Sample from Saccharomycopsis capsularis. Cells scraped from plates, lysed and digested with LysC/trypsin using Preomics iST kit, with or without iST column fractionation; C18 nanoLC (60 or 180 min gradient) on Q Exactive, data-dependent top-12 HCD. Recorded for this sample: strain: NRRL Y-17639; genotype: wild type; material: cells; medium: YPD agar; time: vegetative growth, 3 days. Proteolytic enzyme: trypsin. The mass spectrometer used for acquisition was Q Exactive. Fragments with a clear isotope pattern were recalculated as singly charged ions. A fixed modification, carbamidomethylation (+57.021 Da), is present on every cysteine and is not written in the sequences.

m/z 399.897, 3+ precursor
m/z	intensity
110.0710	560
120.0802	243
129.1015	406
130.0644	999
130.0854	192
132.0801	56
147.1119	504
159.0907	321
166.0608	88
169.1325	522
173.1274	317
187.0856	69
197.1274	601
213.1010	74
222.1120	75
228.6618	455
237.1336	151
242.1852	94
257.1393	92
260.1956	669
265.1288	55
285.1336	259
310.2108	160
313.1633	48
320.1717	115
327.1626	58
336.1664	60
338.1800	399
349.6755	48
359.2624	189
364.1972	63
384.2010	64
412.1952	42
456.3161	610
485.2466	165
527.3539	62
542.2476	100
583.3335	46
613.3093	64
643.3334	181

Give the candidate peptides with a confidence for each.
TVHFWAPVLK
How sure: confident
Other candidates: none

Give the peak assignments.
mz,ion
260.1956,y2
456.3161,y4
197.1274,internal-PV
110.0710,H immonium
169.1325,internal-PV-28
147.1119,y1
228.6618,y4^2
129.1015,y1-18
338.1800,b3
159.0907,W immonium
173.1274,a2
285.1336,internal-HF
120.0802,F immonium
130.0854,y1-17
359.2624,y3
485.2466,b4
310.2108,internal-PVL
237.1336,internal-VH
320.1717,b3-18
542.2476,internal-HFWA
242.1852,y2-18
257.1393,internal-HF-28
384.2010,internal-VHF
527.3539,y5
336.1664,b5^2
327.1626,b5-18^2

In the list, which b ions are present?
b3, b4 and b5.